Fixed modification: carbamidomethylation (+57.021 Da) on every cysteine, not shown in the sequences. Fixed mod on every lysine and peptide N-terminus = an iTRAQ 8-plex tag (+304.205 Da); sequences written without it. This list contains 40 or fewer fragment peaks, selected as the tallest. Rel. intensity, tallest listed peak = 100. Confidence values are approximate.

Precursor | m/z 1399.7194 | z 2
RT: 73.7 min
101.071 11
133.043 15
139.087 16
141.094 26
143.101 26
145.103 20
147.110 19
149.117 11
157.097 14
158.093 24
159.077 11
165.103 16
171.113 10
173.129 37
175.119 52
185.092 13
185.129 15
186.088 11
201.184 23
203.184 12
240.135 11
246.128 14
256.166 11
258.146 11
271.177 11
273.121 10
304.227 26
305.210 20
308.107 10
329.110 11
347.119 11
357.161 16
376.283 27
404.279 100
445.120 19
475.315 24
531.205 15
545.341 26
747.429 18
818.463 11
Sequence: VASGQALAAFCLTEPSSGSDVASIR
Certainty: 0.90
Also possible: none
Elemental formula: C112[13C]7H196N33[15N]O41S; Mass error: +0.7 ppm; Explained intensity: 52%; Backbone bonds with an ion: 6 of 24; Residues the ladder does not order: S3-Q5, L7-D20, V21-I24
Fragment annotation:
  101.07 imm. Q
  133.04 imm. C(cam)
  158.09 y1-NH3
  175.12 y1
  240.14 internal-VAS-H2O
  256.17 internal-ALA
  258.15 internal-VAS
  271.18 y2-NH3
  273.12 internal-SGQ
  305.21 cleaved tag
  347.12 internal-SGSD
  376.28 a1
  404.28 b1
  475.32 b2
  531.21 internal-PSSGSD
  545.34 y5
  747.43 b5
  818.46 b6

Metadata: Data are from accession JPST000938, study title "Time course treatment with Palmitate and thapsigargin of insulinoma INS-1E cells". This one is from Rattus rattus. Conditions of this sample: material: INS-1E insulinoma cells; strain: INS-1E. Digestion: trypsin. The measurements used LTQ Orbitrap Velos as the mass spectrometer and HCD for fragmentation.